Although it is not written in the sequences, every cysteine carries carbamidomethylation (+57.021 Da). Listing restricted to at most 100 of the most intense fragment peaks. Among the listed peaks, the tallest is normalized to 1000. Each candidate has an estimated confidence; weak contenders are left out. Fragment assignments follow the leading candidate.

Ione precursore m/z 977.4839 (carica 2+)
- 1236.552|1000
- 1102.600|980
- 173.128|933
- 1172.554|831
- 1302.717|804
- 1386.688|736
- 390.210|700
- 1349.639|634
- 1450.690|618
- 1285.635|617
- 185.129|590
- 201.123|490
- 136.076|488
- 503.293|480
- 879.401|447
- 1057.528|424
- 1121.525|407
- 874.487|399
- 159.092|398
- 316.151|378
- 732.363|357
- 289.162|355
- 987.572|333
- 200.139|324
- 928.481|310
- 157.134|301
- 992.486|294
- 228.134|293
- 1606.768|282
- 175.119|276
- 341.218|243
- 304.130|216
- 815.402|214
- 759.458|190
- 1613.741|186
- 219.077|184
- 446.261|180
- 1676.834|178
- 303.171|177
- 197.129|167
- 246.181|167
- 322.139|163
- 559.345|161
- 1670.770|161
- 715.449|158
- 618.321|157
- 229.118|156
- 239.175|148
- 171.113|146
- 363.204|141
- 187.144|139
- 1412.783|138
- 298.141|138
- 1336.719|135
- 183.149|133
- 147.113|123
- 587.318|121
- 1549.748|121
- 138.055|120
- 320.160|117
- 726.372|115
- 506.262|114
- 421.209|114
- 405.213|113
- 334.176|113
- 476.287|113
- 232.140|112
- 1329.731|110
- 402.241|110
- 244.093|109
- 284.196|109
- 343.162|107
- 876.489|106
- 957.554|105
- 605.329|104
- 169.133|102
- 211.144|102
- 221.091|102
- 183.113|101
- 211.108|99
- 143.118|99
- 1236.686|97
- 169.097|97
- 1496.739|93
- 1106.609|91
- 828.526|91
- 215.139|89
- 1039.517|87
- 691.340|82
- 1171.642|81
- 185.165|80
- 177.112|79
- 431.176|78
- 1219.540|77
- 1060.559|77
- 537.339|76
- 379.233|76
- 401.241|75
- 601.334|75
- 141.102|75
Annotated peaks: 1236.552: y(11), 1172.554: y(11)-CH4SO, 1386.688: y(13)-CH4SO, 390.210: y(4), 1349.639: y(12), 1450.690: y(13), 1285.635: y(12)-CH4SO, 185.129: b(2), 136.076: imm Y, 503.293: y(5), 879.401: y(8), 1057.528: y(10)-CH4SO, 1121.525: y(10), 732.363: y(7), 289.162: y(3), 928.481: y(9)-CH4SO, 157.134: a(2), 992.486: y(9), 228.134: internal AVG, 1606.768: y(15)-CH4SO, 175.119: y(1), 341.218: b(4), 304.130: internal GYT-H2O, 815.402: y(8)-CH4SO, 1613.741: y(14), 322.139: internal GYT, 1670.770: y(15), 618.321: y(6), 587.318: b(6)-H2O, 1549.748: y(14)-CH4SO, 320.160: internal VGY, 421.209: internal VGYT, 232.140: y(2), 284.196: b(3), 343.162: internal NDI, 605.329: b(6)
Interpretation: LAVGYTLDELM[+15.9949]NDITGGR [secure, 99%]
Formula: C83H136N22O30S
Calculated monoisotopic mass: 1952.9513 Da
Bond coverage: 16 of 17
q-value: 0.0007
Residues the ladder does not order: L1-A2

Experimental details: Digest: trypsin. Mass spectrometer used: Q Exactive. Fragment peaks have been charge-reduced to 1+ wherever their charge could be determined.